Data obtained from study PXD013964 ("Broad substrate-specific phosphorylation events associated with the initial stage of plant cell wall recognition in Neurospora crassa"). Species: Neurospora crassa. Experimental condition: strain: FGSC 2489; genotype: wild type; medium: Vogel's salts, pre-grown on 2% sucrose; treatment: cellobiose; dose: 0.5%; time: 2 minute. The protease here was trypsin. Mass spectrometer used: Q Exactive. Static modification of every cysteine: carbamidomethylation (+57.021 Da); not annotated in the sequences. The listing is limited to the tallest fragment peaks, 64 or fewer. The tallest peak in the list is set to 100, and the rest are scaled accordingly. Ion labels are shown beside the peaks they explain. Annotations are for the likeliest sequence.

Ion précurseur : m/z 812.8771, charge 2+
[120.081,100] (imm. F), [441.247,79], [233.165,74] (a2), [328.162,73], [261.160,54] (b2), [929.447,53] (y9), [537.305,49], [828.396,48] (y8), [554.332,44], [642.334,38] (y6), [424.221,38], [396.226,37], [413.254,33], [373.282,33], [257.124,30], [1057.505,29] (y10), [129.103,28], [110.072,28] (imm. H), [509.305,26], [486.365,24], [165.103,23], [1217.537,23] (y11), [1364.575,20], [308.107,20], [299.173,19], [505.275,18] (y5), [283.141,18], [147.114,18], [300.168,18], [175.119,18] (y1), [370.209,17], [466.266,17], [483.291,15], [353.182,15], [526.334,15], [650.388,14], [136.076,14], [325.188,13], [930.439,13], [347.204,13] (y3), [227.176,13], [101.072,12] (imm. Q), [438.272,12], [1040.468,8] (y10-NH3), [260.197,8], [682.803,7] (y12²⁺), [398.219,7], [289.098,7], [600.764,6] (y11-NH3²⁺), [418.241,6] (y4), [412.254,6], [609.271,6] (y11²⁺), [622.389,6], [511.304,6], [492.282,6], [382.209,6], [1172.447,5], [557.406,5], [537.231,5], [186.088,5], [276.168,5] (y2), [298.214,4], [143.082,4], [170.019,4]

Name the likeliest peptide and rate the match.
FLFCQTGEHSAATR
Reliability: very high, 99%

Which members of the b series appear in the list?
b2.

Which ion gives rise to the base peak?
The ion imm. F gives the peak at m/z 120.081; it corresponds to the immonium ion of phenylalanine.

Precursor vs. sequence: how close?
The mass error is -4.1 ppm, as the calculated m/z is 812.8805.